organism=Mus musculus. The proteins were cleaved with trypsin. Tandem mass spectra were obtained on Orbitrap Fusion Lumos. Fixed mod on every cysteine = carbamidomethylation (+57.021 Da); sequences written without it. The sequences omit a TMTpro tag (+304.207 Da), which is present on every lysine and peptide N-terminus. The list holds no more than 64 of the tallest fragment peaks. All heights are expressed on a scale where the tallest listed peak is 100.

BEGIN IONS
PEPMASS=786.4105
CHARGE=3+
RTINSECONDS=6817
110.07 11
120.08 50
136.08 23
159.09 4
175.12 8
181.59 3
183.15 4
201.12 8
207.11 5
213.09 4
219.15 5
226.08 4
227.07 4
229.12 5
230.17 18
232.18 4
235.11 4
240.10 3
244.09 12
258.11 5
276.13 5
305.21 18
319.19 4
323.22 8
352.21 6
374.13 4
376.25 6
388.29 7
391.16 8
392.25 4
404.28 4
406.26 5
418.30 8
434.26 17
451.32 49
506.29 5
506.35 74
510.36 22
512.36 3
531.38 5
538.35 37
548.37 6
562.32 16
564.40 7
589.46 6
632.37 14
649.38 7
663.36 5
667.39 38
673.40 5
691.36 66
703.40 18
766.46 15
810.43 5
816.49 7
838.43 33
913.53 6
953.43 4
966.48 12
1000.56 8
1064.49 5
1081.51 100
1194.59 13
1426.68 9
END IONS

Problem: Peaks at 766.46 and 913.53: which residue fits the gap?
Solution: Gap: 147.07 | Match: phenylalanine (F) | Residue mass: 147.07

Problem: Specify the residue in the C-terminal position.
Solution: K, that is, lysine.

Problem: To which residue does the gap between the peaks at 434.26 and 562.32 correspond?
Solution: The distance between the peaks is 128.06, which fits the residue mass of glutamine (Q), 128.06.

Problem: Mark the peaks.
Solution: immonium F (120.08) | immonium Y (136.08) | int. DI-28 (201.12) | int. SF-28 (207.11) | int. DI (229.12) | int. SF (235.11) | int. QE-18 (240.10) | int. QD (244.09) | int. QE (258.11) | int. FQ (276.13) | intact tag (305.21) | int. FQD (391.16) | a1 (406.26) | b1 (434.26) | y1 (451.32) | y2 (538.35) | b2 (562.32) | y3-18 (649.38) | a3 (663.36) | y3 (667.39) | b3 (691.36) | y4 (766.46) | a4 (810.43) | b4 (838.43) | y5 (913.53) | b5 (966.48) | y6 (1000.56) | b6 (1081.51) | b7 (1194.59) | b9-18 (1426.68)

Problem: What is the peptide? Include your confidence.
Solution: EQEFQDIYSFVESK
Reliability: confident

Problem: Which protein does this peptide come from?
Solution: Origin recognition complex subunit 1 (Orc1, Q9Z1N2), residues 487 to 500.

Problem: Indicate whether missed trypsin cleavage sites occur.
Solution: Missed cleavages: none.